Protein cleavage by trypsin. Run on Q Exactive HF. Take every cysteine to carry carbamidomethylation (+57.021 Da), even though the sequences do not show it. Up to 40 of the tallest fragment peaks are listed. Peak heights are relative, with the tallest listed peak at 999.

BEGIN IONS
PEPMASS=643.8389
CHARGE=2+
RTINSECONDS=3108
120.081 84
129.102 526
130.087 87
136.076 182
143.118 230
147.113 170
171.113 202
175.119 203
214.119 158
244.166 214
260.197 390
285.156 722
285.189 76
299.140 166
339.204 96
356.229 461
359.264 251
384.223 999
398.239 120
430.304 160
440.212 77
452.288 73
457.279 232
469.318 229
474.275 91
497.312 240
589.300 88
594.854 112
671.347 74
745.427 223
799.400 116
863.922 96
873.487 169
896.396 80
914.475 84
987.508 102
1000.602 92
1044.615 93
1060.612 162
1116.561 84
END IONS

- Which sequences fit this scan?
  AVENGASAIVAER
Posterior probability: 99%

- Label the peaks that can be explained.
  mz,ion
143.118,a2
745.427,y7
175.119,y1
171.113,b2
873.487,y9
987.508,y10
474.275,y4
1116.561,y11

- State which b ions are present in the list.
  b2.